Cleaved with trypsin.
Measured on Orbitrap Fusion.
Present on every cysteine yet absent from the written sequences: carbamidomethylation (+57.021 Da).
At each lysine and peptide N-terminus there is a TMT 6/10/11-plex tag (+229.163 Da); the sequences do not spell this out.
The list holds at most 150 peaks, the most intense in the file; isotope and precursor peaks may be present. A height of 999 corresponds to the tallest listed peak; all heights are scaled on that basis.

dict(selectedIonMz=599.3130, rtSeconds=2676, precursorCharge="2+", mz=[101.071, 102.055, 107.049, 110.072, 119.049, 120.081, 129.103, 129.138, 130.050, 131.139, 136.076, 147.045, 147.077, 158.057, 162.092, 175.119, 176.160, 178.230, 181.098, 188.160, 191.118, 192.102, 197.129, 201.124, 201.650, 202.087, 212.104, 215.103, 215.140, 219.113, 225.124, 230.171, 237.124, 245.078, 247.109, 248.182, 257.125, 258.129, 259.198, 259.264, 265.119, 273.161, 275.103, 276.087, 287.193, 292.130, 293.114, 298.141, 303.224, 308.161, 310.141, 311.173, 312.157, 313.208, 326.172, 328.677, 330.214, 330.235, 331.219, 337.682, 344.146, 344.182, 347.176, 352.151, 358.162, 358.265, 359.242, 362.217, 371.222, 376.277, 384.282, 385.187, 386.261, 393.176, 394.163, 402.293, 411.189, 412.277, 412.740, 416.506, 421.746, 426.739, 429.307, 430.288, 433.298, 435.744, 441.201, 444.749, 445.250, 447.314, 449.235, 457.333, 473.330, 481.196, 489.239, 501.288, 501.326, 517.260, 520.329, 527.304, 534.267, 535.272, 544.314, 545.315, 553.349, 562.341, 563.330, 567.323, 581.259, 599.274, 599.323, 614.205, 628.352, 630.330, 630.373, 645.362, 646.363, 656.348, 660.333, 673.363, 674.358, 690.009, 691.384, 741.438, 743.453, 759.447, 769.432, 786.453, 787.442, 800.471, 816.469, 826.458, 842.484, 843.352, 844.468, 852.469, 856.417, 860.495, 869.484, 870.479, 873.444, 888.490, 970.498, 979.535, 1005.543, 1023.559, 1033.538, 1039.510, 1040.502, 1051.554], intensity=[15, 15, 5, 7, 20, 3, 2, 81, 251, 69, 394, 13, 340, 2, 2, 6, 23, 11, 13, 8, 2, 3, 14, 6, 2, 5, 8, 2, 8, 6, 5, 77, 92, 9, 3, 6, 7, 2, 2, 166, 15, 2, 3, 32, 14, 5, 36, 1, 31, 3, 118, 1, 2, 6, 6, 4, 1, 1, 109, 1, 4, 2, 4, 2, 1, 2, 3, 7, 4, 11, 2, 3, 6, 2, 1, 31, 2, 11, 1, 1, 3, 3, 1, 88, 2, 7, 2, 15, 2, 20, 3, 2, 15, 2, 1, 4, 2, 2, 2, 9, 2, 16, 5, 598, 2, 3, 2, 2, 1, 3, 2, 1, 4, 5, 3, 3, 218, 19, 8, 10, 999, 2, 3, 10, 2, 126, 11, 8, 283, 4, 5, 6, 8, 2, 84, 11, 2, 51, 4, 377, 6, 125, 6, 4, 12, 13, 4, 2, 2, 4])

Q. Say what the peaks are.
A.
  147.077 y1
  310.141 y2
  411.189 y3
  331.219 b1
  430.288 b2
  545.315 b3
  674.358 b4
  787.442 b5
  888.490 b6
  1051.554 b7
  292.130 y2-18
  293.114 y2-17
  393.176 y3-18
  394.163 y3-17
  412.277 b2-18
  527.304 b3-18
  656.348 b4-18
  769.432 b5-18
  870.479 b6-18
  1033.538 b7-18
  303.224 a1
  402.293 a2
  646.363 a4
  759.447 a5
  860.495 a6
  1023.559 a7
  197.129 int IT-18
  215.103 int VD
  215.140 int IT
  237.124 int TY-28
  245.078 int DE
  247.109 int TY-18
  265.119 int TY
  326.172 int EIT-18
  344.146 int VDE
  344.182 int EIT
  358.162 int DEI
  101.071 Imm-Q
  102.055 Imm-E
  136.076 Imm-Y
  230.171 cleaved tag
  129.138 reporter
  131.139 reporter

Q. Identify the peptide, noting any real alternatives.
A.
#1 TVDEITYQ 0.99

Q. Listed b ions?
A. b1, b2, b3, b4, b5, b6 and b7.